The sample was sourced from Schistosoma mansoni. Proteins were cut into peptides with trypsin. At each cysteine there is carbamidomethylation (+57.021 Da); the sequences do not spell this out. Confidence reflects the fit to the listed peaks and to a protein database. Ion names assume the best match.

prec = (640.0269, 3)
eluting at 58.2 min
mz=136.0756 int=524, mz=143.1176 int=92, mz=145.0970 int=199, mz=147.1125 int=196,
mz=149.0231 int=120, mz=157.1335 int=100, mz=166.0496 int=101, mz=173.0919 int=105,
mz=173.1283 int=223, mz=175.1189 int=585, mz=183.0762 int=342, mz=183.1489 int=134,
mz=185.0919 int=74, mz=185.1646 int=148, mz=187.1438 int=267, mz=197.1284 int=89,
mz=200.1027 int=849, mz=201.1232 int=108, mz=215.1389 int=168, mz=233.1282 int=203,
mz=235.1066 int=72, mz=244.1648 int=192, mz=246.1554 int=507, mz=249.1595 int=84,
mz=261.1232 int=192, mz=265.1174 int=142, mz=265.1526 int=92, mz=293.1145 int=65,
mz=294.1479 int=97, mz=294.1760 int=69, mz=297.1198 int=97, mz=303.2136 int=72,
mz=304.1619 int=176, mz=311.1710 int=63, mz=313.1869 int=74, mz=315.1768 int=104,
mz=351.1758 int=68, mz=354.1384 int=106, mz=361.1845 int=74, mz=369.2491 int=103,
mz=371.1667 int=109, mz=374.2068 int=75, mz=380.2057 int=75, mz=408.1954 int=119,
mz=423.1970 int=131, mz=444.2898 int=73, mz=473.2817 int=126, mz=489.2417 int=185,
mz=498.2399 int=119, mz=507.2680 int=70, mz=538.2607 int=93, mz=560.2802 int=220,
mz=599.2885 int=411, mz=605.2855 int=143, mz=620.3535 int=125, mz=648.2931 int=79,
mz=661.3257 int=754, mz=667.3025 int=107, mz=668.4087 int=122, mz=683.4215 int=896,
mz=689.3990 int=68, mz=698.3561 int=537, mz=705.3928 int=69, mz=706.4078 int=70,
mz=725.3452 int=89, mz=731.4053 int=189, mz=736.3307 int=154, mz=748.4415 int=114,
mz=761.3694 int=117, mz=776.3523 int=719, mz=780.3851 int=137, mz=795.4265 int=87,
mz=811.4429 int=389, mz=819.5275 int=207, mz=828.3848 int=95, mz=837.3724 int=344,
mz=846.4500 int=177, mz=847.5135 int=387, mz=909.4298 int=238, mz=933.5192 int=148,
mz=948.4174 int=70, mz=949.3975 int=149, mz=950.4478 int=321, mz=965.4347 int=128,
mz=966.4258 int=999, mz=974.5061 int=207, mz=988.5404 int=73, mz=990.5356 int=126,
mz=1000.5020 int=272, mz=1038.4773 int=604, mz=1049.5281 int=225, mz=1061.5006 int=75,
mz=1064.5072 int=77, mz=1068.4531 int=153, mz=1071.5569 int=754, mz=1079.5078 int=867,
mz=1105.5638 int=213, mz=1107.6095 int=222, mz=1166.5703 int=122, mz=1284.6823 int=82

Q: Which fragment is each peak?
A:
175.1189,y1+
246.1554,y2+
361.1845,y3+
498.2399,y4+
599.2885,y5+
698.3561,y6+
811.4429,y7+
974.5061,y8+
1071.5569,y9+
1284.6823,y12+
748.4415,b8+
847.5135,b9+
311.1710,internal GGVP
351.1758,internal VGHG
354.1384,internal THD
369.2491,internal VLVG
374.2068,internal PYI
136.0756,imm Y

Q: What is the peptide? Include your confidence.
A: {"KVLVGHGGVPYIVTHDAR": "high, 99%"}

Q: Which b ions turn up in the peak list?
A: b8 and b9.

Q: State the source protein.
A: 40S ribosomal protein S4 (G4VS96), residues 129 to 146; the same sequence is also encoded elsewhere (other genes: 1).

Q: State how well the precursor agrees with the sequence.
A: By calculation the m/z is 640.0268, which means an error of +0.2 ppm.